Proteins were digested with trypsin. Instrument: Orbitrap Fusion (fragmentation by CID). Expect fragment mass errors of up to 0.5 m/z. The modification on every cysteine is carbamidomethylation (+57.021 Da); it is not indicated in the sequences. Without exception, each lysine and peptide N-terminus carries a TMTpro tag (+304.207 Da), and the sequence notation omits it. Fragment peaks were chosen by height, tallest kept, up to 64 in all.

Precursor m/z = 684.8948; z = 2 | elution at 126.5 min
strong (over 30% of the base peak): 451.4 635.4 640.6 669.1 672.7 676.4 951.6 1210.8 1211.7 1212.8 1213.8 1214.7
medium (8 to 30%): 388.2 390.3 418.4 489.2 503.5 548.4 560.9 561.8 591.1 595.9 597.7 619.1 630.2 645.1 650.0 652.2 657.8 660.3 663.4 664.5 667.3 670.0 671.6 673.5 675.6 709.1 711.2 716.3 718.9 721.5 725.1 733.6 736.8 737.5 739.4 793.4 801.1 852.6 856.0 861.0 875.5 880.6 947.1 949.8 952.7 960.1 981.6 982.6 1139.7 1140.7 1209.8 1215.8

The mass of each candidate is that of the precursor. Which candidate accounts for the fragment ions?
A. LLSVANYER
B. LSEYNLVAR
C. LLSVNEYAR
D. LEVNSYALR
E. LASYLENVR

Selected: E, LASYLENVR.

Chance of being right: 99%
Peak annotations:
| m/z | ion |
|---|---|
| 388.2 | y3 |
| 390.3 | a1 |
| 418.4 | b1 |
| 548.4 | a3 |
| 676.4 | p-18^2 |
| 721.5 | b4-18 |
| 739.4 | b4 |
| 793.4 | y6 |
| 852.6 | b5 |
| 880.6 | y7 |
| 951.6 | y8 |
| 952.7 | y8 isotope |
| 981.6 | b6 |
| 982.6 | b6 isotope |